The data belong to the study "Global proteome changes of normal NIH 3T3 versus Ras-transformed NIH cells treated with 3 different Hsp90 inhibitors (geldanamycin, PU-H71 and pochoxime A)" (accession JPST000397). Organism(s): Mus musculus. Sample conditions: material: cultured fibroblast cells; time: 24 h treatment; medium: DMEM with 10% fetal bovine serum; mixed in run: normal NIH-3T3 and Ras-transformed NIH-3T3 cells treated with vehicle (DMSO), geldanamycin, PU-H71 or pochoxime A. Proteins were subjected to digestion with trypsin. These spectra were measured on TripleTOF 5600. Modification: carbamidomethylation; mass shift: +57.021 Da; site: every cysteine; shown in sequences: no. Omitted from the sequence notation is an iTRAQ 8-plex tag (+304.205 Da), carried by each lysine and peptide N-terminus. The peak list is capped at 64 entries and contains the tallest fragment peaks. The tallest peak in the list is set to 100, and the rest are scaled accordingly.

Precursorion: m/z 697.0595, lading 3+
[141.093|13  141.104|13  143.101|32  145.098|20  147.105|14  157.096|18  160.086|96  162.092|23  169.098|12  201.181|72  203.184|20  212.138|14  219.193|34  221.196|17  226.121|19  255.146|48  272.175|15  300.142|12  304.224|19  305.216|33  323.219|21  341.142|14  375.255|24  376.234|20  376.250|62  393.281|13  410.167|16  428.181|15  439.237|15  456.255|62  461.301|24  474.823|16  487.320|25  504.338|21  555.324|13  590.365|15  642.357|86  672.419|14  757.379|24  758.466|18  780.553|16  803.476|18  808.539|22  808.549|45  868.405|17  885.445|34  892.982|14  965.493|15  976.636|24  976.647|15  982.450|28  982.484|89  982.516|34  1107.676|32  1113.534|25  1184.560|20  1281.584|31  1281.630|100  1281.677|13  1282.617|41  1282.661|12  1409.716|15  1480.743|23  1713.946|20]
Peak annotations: 272.175 is y2+ +PR, 456.255 is y4+ +PS, 555.324 is y5+ +V, 642.357 is y6+ +S, 757.379 is y7+ +D, 885.445 is y8+ +Q, 982.484 is y9+ +P, 1113.534 is y10+ +M, 1184.560 is y11+ +A, 1281.630 is y12+ +P, 1713.946 is y13+ +K, 376.250 is b1+ +A, 808.549 is b2+ +K, 976.636 is b4+ +PA, 1107.676 is b5+ +M, 255.146 is y2-NH3+, 439.237 is y4-NH3+, 868.405 is y8-NH3+, 780.553 is a2+, 169.098 is internal PA
Best hit: AKPAMPQDSVPSPR
Estimated confidence: 99%
Mods: only the fixed ones
Formula: C77[13C]14H153N25[15N]2O26S
Theoretical neutral mass: 2088.1611 Da
Intensity explained: 43%